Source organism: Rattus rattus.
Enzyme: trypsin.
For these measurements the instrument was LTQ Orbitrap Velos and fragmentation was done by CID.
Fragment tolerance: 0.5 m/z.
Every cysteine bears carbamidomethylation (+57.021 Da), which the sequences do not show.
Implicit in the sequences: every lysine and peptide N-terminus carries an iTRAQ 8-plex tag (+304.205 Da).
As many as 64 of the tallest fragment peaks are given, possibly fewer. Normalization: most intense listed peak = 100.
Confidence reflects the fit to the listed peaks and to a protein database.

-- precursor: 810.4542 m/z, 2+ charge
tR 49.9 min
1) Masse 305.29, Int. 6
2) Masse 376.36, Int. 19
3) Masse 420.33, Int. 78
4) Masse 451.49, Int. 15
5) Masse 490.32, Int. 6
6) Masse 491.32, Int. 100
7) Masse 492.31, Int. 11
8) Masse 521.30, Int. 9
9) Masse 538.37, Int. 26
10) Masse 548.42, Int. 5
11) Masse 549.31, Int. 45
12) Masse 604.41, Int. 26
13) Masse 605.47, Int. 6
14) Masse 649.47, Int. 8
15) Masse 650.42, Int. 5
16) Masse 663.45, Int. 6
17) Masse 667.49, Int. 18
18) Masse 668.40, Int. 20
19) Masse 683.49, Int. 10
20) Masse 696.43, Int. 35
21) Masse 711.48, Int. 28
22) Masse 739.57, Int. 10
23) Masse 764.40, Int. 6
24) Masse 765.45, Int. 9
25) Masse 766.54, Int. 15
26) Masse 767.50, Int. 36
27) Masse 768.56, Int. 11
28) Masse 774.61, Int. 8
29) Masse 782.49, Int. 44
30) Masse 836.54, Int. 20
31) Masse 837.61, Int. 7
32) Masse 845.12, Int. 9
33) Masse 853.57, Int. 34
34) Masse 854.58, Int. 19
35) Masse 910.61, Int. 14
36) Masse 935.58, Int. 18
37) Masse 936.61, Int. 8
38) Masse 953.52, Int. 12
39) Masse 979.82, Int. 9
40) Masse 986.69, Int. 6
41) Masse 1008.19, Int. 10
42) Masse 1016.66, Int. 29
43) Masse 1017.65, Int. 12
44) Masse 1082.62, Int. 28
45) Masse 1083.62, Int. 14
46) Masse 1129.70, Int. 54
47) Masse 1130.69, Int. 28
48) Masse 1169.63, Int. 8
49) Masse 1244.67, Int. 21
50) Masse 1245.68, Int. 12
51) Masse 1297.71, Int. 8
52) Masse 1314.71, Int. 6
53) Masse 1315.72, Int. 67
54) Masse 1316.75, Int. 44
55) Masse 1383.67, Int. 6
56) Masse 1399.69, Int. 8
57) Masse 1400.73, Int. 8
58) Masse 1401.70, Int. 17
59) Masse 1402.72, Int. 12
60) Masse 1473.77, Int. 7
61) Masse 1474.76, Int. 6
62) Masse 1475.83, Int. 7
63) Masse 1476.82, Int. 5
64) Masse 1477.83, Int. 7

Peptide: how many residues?
It contains 9 residues.

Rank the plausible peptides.
1. ADLYSVESK (99%)

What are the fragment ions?
b1 at 376.36, y1 at 451.49, b2 at 491.32, b2 13C at 492.31, y2-NH3 at 521.30, y2 at 538.37, b3 at 604.41, b3 13C at 605.47, y3-H2O at 649.47, y3 at 667.49, y4 at 766.54, b4 at 767.50, b4 13C at 768.56, b5-H2O or y5-NH3 at 836.54, y5 at 853.57, b6-H2O at 935.58, b6 at 953.52, y6 at 1016.66, y6 13C at 1017.65, b7 at 1082.62, b7 13C at 1083.62, y7 at 1129.70, y7 13C at 1130.69, b8 at 1169.63, y8 at 1244.67, y8 13C at 1245.68

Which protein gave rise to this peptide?
Omega-amidase NIT2 (Nit2, Q497B0, Rattus norvegicus), residues 266 to 274.

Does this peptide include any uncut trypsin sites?
No.

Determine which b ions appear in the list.
b1, b2, b3, b4, b6, b7 and b8.

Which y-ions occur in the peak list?
y1, y2, y3, y4, y5, y6, y7 and y8.